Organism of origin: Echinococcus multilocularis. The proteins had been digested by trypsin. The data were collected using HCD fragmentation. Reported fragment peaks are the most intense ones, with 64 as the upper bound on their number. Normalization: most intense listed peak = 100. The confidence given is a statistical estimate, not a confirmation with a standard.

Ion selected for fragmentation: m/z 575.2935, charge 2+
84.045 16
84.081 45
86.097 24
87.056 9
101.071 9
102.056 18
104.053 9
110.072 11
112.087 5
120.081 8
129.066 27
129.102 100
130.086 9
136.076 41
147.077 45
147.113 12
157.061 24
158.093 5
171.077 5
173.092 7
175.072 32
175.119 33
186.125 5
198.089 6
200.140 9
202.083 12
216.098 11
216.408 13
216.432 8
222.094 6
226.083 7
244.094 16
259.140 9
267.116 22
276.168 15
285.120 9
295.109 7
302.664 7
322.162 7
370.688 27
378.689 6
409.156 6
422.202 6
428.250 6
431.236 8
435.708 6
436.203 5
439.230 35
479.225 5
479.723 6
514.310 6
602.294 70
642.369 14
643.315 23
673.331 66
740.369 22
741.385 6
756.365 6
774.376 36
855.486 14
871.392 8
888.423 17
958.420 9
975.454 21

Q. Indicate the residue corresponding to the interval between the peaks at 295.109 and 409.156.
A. Observed 114.047, residue mass 114.043, matched to asparagine (N).

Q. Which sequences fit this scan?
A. MYNVQNPKR, fairly confident, 95%

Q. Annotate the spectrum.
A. imm K-NH3 84.081, imm Y 136.076, y1 175.119, a2 267.116, b8 975.454, imm Q-NH3 84.045, y5 642.369, y7 855.486, imm M 104.053, imm Q 101.071, imm N 87.056, b2 295.109, y7++ 428.250, b8-NH3++ 479.723, y4 514.310, b3 409.156, b8-H2O++ 479.225, y1-NH3 158.093, imm R-NH3 112.087
Looks chimeric with: SSSNTAYYTR (2+), giving b2 175.072, y2 276.168, y3 439.230, y4 602.294, y5 673.331, y6 774.376, y7 888.423